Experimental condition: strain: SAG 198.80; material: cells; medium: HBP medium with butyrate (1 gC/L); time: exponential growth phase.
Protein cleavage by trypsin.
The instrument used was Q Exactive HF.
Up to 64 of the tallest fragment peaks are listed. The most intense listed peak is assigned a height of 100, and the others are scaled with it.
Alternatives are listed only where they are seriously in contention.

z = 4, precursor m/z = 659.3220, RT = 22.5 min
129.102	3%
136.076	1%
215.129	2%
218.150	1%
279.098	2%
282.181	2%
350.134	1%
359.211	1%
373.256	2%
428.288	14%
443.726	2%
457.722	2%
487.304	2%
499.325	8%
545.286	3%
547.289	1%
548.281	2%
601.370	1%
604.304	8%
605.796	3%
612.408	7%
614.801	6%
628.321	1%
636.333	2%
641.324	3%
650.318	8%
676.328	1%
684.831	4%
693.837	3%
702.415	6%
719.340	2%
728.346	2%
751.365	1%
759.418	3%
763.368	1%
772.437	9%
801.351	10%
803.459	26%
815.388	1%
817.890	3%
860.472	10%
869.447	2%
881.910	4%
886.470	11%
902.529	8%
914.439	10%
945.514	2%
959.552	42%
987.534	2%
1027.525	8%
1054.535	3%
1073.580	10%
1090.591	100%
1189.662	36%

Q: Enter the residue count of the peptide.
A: Peptide length = 24 residues.

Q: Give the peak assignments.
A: {"129.102": "y1-H2O+", "136.076": "Imm-Y", "218.150": "y2+", "279.098": "b2+", "282.181": "int LAP", "350.134": "b3+", "428.288": "y4+", "457.722": "b8++", "499.325": "y5+", "605.796": "b11-H2O++", "612.408": "y6+", "614.801": "b11++", "641.324": "b12-H2O++", "650.318": "b12++", "684.831": "b13-H2O++", "693.837": "b13++", "772.437": "y7+", "801.351": "b7+", "869.447": "y8-NH3+", "886.470": "y8+", "914.439": "b8+", "987.534": "y9+", "1027.525": "b9+"}

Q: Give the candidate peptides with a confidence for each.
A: YDAAKDHIISNASC(cam)TTNC(cam)LAPLAK, firm
Looks chimeric with: KVMGVTTLDVVR (2+, m/z 659.38): b3+ 359.211, y3+ 373.256, y5+ 601.370, y6+ 702.415, y7+ 803.459, y8+ 902.529, b9+ 945.514, y9+ 959.552, y10+ 1090.591, y11+ 1189.662